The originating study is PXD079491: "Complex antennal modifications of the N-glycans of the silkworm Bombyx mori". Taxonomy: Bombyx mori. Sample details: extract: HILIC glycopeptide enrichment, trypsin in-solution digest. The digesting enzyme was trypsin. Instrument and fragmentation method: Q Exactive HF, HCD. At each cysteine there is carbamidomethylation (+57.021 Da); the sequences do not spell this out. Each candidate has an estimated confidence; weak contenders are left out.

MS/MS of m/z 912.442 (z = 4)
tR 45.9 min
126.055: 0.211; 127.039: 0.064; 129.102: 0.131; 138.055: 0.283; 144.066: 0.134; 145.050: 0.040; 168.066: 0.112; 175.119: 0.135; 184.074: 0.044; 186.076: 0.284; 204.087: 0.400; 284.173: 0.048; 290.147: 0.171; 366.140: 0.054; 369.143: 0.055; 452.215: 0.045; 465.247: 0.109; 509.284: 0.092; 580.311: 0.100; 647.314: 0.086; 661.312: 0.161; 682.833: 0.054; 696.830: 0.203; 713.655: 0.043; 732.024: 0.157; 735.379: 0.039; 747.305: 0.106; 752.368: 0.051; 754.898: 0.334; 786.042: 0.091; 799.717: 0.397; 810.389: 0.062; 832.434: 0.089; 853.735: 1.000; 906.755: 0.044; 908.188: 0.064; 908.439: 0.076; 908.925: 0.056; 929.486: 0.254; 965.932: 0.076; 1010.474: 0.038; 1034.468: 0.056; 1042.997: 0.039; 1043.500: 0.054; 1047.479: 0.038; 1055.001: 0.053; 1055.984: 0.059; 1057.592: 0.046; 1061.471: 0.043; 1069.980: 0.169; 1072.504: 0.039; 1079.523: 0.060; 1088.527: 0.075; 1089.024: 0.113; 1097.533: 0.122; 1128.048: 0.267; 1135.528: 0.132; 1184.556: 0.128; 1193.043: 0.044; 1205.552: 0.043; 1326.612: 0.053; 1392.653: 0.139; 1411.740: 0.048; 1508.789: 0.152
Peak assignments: 284.173 = y(2) +HK, 509.284 = y(4) +PQ, 735.379 = y(6) +PE, 832.434 = y(7) +P, 929.486 = y(8) +P, 465.247 = y(8)++, 1411.740 = y(13), 1508.789 = y(14) +P, 754.898 = y(14)++, 1079.523 = y(20)++, 1128.048 = y(21)++ +P, 752.368 = y(21)+++, 1184.556 = b(13), 661.312 = b(14)++ +H, 1392.653 = b(15) +A, 696.830 = b(15)++, 965.932 = b(20)++, 1034.468 = b(21)++ +H, 1069.980 = b(22)++ +A, 713.655 = b(22)+++, 906.755 = b(28)+++, 129.102 = y(1)-H2O, 1061.471 = b(22)-NH3++, 908.188 = prec-NH3++++, 452.215 = internal-PEPQ, 580.311 = internal-PPAADK, 908.439 = prec-NH3++++ isotope
Likeliest peptide: KGEEEGVGGVGANHAPPDDNHAPPAADKPPPEPQHK (probable, 90%)
Formula: C156H236N48O54
Monoisotopic mass: 3645.7196 Da
Intensity explained: 38%
Cleavages seen: 13 of 35
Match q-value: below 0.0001
Measured neutral mass: 3645.739 Da
Order not shown by the fragments: K1-N13, P17-N20, P24-K28, P31-E32, P33-Q34, H35-K36